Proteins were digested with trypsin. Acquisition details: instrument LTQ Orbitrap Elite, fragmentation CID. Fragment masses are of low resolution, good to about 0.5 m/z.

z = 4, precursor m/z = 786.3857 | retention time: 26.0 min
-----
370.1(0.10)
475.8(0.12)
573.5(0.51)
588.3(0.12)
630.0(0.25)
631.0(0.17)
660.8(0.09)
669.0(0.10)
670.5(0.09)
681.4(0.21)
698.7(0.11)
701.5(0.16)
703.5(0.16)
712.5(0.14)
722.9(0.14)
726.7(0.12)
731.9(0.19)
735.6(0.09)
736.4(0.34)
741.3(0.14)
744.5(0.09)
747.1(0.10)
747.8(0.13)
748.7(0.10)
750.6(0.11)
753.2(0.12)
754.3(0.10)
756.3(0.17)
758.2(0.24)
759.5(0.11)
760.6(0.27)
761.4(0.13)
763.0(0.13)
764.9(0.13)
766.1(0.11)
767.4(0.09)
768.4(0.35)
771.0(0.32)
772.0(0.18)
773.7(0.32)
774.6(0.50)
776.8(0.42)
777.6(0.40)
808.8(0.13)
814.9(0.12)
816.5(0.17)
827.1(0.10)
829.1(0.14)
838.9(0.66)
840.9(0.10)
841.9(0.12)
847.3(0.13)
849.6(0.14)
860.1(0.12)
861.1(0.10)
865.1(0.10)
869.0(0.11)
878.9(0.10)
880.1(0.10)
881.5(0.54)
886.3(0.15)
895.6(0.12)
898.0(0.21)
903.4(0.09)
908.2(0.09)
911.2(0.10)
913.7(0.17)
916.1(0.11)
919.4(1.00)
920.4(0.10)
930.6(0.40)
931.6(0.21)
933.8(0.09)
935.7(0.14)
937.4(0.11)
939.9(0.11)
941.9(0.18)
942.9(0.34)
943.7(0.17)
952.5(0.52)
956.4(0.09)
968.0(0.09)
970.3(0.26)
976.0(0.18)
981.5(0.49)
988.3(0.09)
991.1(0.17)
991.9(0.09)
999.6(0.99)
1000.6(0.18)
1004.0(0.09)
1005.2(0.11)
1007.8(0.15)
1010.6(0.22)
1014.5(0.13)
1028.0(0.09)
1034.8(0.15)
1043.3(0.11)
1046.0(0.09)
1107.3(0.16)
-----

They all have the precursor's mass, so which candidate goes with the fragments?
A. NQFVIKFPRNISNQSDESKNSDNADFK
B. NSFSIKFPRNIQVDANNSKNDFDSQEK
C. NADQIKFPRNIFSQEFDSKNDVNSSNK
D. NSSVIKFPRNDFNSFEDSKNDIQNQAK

D.

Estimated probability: 99%
Marked peaks: y10^2 = 573.5; y5 = 588.3; y6 = 701.5; y7 = 816.5; y21^3 = 838.9; y22^3 = 881.5; y23^3 = 919.4; y8 = 930.6; y8 iso1 = 931.6; b16^2 = 941.9; y16^2 = 942.9; y24^3 = 952.5; y25^3 = 981.5; b17^2 = 999.6; b19^2 = 1107.3